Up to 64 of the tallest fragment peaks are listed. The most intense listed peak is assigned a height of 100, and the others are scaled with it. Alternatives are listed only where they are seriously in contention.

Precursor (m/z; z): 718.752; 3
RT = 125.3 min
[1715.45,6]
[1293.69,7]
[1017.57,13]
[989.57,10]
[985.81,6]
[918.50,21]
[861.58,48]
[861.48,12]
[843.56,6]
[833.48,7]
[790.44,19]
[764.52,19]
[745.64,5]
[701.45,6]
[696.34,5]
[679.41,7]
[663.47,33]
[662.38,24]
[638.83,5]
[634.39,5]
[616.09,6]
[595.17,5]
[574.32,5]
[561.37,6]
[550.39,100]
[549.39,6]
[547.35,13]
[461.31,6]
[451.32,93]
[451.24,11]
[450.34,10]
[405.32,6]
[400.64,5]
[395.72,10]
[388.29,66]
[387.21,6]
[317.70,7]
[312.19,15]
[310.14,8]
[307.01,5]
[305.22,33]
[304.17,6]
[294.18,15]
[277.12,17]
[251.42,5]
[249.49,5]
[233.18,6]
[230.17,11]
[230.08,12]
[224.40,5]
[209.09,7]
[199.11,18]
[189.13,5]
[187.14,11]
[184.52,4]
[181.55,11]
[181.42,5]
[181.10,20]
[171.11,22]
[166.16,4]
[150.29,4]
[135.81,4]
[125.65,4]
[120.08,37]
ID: DNK[TMTpro]QAGVFEPTIVK[TMTpro] - firm, 99%
PTMs: a TMTpro tag on K3 and a TMTpro tag on K14 | Monoisotopic mass: 2153.2341 Da | Share of listed intensity explained: 72% | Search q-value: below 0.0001 | Species: Mus musculus | Neutral mass: 2153.234 Da | Residues whose order the peaks leave open: D1-N2, F8-E9
Peak assignments:
- y(1), 451.32
- y(2), 550.39
- y(3), 663.47
- y(4), 764.52
- y(5), 861.58
- b(2), 230.08
- b(3), 662.38
- b(4), 790.44
- b(4)^2, 395.72
- b(5), 861.48
- b(6), 918.50
- b(7), 1017.57
- b(9), 1293.69
- y(5)-H2O, 843.56
- b(4)-NH3^2, 387.21
- b(6)-NH3^2, 451.24
- b(9)-NH3^2, 638.83
- a(3), 634.39
- a(5), 833.48
- a(7), 989.57
- internal-PT-CO, 171.11
- internal-PT-H2O, 181.10
- internal-PT, 199.11
- internal-FE, 277.12
- internal-PTI-H2O, 294.18
- internal-GVF, 304.17
- internal-PTI, 312.19
- internal-NK[TMTpro], 547.35
- internal-K[TMTpro]Q, 561.37
- F immonium, 120.08
- cleaved tag, 305.22

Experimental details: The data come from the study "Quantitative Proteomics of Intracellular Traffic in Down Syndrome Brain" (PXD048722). Organism(s): Mus musculus. The sample: strain: Ts65Dn x B6C3F1 offspring; material: cerebral cortex synaptic fraction; extract: Triton-insoluble synaptic fraction. The protein sample was treated with trypsin for digestion. The measurements were made on Orbitrap Fusion.